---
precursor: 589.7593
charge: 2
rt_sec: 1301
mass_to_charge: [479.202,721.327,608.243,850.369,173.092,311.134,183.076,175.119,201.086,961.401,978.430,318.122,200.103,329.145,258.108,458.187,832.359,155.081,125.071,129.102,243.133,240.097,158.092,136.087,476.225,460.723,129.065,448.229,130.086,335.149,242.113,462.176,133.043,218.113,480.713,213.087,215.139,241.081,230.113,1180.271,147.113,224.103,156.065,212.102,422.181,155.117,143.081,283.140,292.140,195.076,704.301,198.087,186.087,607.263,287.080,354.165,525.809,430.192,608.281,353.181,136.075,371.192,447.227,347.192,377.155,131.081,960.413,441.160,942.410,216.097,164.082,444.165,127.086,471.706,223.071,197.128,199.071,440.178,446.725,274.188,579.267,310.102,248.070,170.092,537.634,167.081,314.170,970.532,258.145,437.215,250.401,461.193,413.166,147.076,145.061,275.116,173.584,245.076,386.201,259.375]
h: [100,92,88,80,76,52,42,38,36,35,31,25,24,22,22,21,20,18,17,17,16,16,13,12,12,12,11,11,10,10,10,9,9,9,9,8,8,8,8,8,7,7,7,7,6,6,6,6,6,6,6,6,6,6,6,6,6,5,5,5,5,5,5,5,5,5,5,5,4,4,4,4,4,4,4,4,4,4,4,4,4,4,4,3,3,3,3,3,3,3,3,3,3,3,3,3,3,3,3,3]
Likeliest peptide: [Delta:H(2)C(2)]-SSQELEGSC[Carbamidomethyl]R
Est. probability: 90%
PTMs: an acetaldehyde adduct on the N-terminus and carbamidomethylation on C9 | Precursor error: +0.6 ppm | Explained intensity: 70% | Backbone bonds with an ion: 8 of 9 | Species: Homo sapiens | Residues whose order the peaks leave open: S1-S2
Peaks accounted for: immonium C(cam) = 133.043; int GS = 145.061; y1-NH3 = 158.092; a2 = 173.092; y1 = 175.119; b2-H2O = 183.076; int SQ-H2O = 198.087; b2 = 201.086; int EL-CO = 215.139; int SQ = 216.097; int QE-CO = 230.113; int QE-H2O = 240.097; int EL = 243.133; int SC[Carbamidomethyl] = 248.070; int QE = 258.108; b3-H2O = 311.134; y2-NH3 = 318.122; b3 = 329.145; y2 = 335.149; int QEL-H2O = 353.181; int QEL = 371.192; y3 = 422.181; a4 = 430.192; b4-H2O = 440.178; b4-NH3 = 441.160; b4 = 458.187; y4-H2O = 461.193; y4-NH3 = 462.176; y4 = 479.202; y8-H2O²⁺ = 480.713; y5 = 608.243; y6-NH3 = 704.301; y6 = 721.327; y7-H2O = 832.359; y7 = 850.369; y8-H2O = 960.413; y8-NH3 = 961.401; y8 = 978.430

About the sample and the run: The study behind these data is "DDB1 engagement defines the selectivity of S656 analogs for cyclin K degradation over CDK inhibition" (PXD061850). Taxonomy: Homo sapiens. Sample details: strain: OCI-AML5; material: cells. Proteins were digested with trypsin. Run on Q Exactive HF, fragmented with HCD.